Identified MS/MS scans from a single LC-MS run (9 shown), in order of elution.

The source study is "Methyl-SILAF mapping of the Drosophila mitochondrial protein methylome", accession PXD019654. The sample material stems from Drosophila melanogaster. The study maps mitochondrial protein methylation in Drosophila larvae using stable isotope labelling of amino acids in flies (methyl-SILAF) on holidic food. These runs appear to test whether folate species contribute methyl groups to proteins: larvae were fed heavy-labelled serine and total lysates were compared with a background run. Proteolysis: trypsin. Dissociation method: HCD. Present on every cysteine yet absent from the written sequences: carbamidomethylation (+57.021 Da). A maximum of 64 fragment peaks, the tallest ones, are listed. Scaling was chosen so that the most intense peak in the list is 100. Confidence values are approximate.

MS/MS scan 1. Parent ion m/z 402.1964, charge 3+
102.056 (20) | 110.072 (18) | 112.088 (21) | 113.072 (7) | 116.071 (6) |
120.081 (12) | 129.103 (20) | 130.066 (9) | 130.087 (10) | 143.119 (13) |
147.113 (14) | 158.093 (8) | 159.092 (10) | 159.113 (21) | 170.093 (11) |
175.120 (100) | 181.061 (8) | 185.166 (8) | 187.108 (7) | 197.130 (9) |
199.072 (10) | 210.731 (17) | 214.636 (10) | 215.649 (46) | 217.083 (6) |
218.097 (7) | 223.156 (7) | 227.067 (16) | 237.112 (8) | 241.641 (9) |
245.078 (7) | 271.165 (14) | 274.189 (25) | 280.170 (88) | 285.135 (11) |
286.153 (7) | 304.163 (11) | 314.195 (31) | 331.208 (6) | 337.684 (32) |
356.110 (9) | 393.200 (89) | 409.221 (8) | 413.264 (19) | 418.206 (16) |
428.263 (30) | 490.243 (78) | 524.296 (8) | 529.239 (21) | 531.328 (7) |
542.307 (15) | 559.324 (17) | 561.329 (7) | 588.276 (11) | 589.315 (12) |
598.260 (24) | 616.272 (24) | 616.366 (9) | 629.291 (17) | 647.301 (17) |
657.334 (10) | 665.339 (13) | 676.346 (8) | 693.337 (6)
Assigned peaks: imm. E = 102.056; imm. R-NH3 = 112.088; y1-NH3 = 158.093; imm. W = 159.092; y1 = 175.120; y3-NH3 2+ = 237.112; b2 = 286.153; y2 = 304.163; y3 = 490.243; b4 = 529.239; a5 = 588.276; y4 = 589.315; b5-H2O = 598.260; b5 = 616.272; y5 = 676.346
Peptide matches:
#1 REDQSVWER: 99%
Modifications: none
Elemental formula: C50H77N17O18
Mass error: +3.4 ppm

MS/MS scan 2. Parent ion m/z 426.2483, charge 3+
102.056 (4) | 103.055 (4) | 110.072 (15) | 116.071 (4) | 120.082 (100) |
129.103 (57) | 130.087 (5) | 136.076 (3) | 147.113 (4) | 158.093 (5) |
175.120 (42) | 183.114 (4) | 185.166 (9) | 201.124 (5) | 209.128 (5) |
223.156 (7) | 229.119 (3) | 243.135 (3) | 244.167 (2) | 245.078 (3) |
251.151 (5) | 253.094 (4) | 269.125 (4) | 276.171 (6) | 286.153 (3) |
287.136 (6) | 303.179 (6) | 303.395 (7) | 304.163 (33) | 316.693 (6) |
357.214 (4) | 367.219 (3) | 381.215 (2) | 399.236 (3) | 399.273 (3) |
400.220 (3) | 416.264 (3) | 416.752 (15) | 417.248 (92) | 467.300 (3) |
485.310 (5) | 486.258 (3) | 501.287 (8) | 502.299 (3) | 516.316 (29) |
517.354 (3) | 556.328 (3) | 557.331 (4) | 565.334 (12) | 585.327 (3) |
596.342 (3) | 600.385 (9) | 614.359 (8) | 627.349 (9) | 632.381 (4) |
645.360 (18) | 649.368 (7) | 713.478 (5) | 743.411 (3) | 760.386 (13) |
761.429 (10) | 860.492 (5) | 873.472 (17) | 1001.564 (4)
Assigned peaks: imm. E = 102.056; imm. F = 120.082; y1-NH3 = 158.093; y1 = 175.120; int(LD-CO) = 201.124; y3 2+ = 209.128; int(LD) = 229.119; int(IE) = 243.135; int(DE) = 245.078; b2 = 276.171; y2-H2O = 286.153; y2-NH3 = 287.136; y2 = 304.163; b5 2+ = 316.693; int(KLD) = 357.214; b6 2+ = 381.215; y3-H2O = 399.236; y3-NH3 = 400.220; y3 = 417.248; int(KKLD) = 485.310; int(KLDE) = 486.258; y8 2+ = 501.287; y4 = 516.316; b4 = 517.354; y9-H2O 2+ = 556.328; y9 2+ = 565.334; y5-H2O = 627.349; b5 = 632.381; y5 = 645.360; b6-H2O = 743.411; y6 = 760.386; b6 = 761.429; b7 = 860.492; y7 = 873.472; y8 = 1001.564
Peptide matches:
#1 FKKLDEVIER: 99%
Modifications: none
Elemental formula: C58H97N15O17
Mass error: +3.4 ppm

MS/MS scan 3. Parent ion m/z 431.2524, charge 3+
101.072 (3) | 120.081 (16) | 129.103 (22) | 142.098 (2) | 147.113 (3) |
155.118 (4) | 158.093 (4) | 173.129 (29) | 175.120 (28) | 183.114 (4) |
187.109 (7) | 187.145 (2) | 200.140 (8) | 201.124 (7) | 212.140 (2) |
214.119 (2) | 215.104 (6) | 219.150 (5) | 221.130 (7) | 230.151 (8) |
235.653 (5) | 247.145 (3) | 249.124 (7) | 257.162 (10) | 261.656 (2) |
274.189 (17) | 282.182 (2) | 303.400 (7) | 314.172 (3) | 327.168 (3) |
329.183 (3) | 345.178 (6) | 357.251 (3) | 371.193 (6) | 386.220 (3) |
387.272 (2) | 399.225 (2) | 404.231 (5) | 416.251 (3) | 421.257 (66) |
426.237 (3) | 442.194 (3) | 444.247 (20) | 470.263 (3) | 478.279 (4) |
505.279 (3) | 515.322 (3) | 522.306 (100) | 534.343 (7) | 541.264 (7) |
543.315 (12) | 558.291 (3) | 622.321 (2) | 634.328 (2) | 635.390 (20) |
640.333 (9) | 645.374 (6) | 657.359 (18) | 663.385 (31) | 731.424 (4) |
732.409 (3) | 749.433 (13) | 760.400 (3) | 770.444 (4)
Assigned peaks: imm. F = 120.081; y1-NH3 = 158.093; y1 = 175.120; int(DV-CO) = 187.109; b2-H2O = 212.140; int(VN) = 214.119; int(DV) = 215.104; int(FV-CO) = 219.150; int(TF-CO) = 221.130; b2 = 230.151; int(FV) = 247.145; int(TF) = 249.124; y2-NH3 = 257.162; y4 2+ = 261.656; y2 = 274.189; int(DVV) = 314.172; b3-H2O = 327.168; b6 2+ = 329.183; b3 = 345.178; y3-NH3 = 404.231; a4 = 416.251; y3 = 421.257; b4-H2O = 426.237; b4 = 444.247; y4-NH3 = 505.279; a5 = 515.322; y4 = 522.306; b5 = 543.315; y5 = 635.390; b6-NH3 = 640.333; b6 = 657.359; y6-H2O = 731.424; y6-NH3 = 732.409; y6 = 749.433; b7 = 770.444
Peptide matches:
#1 TKDVVNITFVR: 95%
Modifications: none
Elemental formula: C58H98N16O17
Mass error: +4.5 ppm

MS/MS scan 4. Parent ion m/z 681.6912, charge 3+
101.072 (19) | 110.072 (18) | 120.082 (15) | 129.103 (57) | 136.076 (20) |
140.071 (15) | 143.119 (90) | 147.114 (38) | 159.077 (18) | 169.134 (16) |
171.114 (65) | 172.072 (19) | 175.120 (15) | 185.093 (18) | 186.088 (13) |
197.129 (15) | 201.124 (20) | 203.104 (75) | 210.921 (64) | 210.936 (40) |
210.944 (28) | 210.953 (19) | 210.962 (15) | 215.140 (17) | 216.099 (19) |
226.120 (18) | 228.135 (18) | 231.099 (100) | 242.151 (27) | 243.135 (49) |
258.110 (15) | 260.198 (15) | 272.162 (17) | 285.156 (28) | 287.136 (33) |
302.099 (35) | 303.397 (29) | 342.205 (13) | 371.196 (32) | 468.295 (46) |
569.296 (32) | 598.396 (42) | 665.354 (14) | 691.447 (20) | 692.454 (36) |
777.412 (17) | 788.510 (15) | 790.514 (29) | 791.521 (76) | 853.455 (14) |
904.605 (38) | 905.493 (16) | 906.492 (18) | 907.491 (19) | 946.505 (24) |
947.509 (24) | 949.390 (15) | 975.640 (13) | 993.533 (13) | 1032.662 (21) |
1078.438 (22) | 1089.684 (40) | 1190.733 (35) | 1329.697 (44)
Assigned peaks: imm. Q = 101.072; imm. H = 110.072; a2 = 203.104; y2-H2O = 228.135; b2 = 231.099; y5 = 569.296; y11 2+ = 665.354; b13-H2O 2+ = 777.412; y7 = 853.455; y11 = 1329.697
Peptide matches:
#1 TELQEIPEHLRQPPEQV: 90%
Modifications: none
Elemental formula: C89H143N25O30
Mass error: +4.2 ppm

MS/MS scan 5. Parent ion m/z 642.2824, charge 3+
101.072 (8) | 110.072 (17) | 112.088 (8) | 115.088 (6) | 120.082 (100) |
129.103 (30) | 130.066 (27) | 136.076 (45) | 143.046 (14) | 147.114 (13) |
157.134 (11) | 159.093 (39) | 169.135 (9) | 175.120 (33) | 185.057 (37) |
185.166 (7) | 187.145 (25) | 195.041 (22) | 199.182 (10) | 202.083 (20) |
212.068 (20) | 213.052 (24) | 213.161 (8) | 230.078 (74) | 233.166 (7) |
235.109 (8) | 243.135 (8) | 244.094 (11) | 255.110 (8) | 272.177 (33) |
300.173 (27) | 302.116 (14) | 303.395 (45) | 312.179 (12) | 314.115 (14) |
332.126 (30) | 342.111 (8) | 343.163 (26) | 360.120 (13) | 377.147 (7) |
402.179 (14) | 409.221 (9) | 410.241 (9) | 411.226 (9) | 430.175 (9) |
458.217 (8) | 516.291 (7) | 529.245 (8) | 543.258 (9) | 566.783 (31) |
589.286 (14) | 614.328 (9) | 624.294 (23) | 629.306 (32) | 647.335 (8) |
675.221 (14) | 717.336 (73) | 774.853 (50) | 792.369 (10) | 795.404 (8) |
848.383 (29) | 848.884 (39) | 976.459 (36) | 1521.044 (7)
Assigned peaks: imm. R-NH3 = 112.088; imm. F = 120.082; imm. Y = 136.076; imm. W = 159.093; y1 = 175.120; a2 = 202.083; b2-H2O = 212.068; b2-NH3 = 213.052; b2 = 230.078; int(FS) = 235.109; int(DW) = 302.116; b3-NH3 = 360.120; b3 = 377.147; y3 = 409.221; int(WDR) = 458.217; y9 2+ = 566.783; y10 2+ = 624.294; y5 = 629.306; y11 2+ = 717.336; y12 2+ = 774.853; y6 = 792.369; y13 2+ = 848.383; y13 2+ isotope = 848.884; y8 = 976.459
Peptide matches:
#1 DNFDWDRPSYGYFSR: 99%
Modifications: none
Elemental formula: C88H113N23O27
Mass error: +4.0 ppm

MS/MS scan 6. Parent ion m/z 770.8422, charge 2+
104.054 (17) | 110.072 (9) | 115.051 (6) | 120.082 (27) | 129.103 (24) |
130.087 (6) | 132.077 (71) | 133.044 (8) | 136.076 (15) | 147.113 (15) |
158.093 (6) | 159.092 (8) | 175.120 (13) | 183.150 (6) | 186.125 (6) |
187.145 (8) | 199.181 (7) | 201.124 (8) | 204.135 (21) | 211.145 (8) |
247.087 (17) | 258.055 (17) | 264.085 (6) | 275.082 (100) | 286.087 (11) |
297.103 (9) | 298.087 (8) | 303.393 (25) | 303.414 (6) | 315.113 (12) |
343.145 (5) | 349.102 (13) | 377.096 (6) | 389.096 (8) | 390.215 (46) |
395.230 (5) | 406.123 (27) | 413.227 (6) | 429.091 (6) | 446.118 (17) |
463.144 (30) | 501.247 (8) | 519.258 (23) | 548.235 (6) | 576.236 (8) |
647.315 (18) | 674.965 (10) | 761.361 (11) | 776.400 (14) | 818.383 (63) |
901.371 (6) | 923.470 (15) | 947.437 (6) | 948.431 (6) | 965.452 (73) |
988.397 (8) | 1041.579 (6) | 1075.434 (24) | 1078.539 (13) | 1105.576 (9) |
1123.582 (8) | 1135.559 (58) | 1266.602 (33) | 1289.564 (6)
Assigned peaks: imm. M = 104.054; imm. F = 120.082; y1-H2O = 129.103; y1-NH3 = 130.087; imm. C(cam) = 133.044; y1 = 147.113; imm. W = 159.092; y2-H2O = 186.125; y2 = 204.135; a2 = 247.087; b2-NH3 = 258.055; b2 = 275.082; int(CMG) = 349.102; b3-NH3 = 389.096; y3 = 390.215; b3 = 406.123; b4-NH3 = 446.118; b4 = 463.144; y4-H2O = 501.247; y4 = 519.258; y6 = 647.315; y7 = 761.361; y8 = 818.383; y9-H2O = 947.437; y9-NH3 = 948.431; y9 = 965.452; y10 = 1078.539; y11 = 1135.559; y12 = 1266.602
Peptide matches:
#1 NCMGLFGNGAEWGK: 99%
Modifications: only the fixed ones
Elemental formula: C66H97N19O20S2
Mass error: +6.5 ppm

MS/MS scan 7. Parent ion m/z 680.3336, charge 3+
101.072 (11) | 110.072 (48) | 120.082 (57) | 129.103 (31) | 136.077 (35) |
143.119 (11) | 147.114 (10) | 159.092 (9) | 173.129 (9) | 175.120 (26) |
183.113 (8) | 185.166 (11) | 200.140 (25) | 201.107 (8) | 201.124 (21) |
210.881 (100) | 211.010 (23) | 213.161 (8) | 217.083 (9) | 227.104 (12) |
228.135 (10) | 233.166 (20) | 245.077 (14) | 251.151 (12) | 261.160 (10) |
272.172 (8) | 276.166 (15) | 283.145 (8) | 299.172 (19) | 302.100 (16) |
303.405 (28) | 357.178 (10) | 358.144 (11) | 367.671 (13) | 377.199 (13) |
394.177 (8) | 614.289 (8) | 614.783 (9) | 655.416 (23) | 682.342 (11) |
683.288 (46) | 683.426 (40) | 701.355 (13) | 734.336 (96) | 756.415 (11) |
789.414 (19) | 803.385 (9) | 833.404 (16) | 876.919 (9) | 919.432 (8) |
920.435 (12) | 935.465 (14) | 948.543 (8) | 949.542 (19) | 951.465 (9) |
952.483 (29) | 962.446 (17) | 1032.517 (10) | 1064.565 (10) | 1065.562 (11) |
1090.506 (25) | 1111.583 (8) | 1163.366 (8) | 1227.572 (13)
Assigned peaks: imm. Q = 101.072; imm. H = 110.072; imm. F = 120.082; imm. Y = 136.077; y1 = 175.120; int(QEV) = 357.178; int(PME) = 358.144; y6 2+ = 367.671; y3 = 377.199; y10 2+ = 614.289; y6 = 734.336; y7 = 833.404; y8 = 962.446; y9 = 1090.506; y10 = 1227.572
Peptide matches:
#1 SSLFYTLHQEVPMEMAR: 85%
#2 none of these: 15%
Modifications: none
Elemental formula: C90H139N23O27S2
Mass error: +6.7 ppm

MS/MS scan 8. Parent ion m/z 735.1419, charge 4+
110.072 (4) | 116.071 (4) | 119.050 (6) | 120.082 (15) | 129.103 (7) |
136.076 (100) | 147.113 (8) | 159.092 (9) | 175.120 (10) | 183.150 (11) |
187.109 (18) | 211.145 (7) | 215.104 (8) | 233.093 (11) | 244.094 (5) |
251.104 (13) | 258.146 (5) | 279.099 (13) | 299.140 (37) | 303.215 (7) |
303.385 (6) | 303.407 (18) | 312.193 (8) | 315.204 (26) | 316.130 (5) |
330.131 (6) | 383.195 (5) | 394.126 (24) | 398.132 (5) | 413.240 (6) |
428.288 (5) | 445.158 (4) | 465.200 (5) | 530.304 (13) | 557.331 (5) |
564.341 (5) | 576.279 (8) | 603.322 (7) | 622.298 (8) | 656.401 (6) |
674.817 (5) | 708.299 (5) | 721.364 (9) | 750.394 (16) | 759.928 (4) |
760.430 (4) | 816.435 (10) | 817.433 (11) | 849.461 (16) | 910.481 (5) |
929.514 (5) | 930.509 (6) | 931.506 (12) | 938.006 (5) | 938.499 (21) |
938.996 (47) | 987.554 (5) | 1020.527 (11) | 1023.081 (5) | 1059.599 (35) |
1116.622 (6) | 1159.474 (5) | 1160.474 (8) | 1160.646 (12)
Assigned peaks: imm. F = 120.082; y1-H2O = 129.103; imm. Y = 136.076; y1 = 147.113; int(PI-CO) = 183.150; int(VS) = 187.109; int(PI) = 211.145; int(DV) = 215.104; a2 = 251.104; int(SVA) = 258.146; b2 = 279.099; y2 = 303.215; int(ITP) = 312.193; int(DDV) = 330.131; b3 = 394.126; int(DDVD) = 445.158; y9 2+ = 530.304; y5 = 603.322; y6 = 750.394; y7 = 849.461; y17-NH3 2+ = 929.514; y18 2+ = 987.554; y19 2+ = 1023.081; y9 = 1059.599; y10 = 1160.646
Peptide matches:
#1 YDDVDVSVAVSTDKGLITPIVFNADRK: 90%
Modifications: none
Elemental formula: C130H209N33O44
Mass error: +8.6 ppm

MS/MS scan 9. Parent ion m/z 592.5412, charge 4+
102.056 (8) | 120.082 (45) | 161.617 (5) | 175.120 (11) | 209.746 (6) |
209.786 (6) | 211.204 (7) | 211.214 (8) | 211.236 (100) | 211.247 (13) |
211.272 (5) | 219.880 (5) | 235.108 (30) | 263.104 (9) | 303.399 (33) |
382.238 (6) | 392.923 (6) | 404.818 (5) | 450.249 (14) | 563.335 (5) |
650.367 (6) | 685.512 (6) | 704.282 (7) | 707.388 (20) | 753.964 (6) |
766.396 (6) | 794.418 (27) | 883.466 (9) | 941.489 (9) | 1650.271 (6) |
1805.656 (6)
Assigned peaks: imm. E = 102.056; imm. F = 120.082; y1 = 175.120; a2 = 235.108; b2 = 263.104; y3 = 450.249; y4 = 563.335; y5 = 650.367; y6 = 707.388; b7-H2O = 766.396; y7 = 794.418; b8 = 883.466; y8 = 941.489
Peptide matches:
#1 DFVLHTAVNDGQEFSGSIFQR: 90%
Modifications: none
Elemental formula: C105H155N29O34
Mass error: +2.8 ppm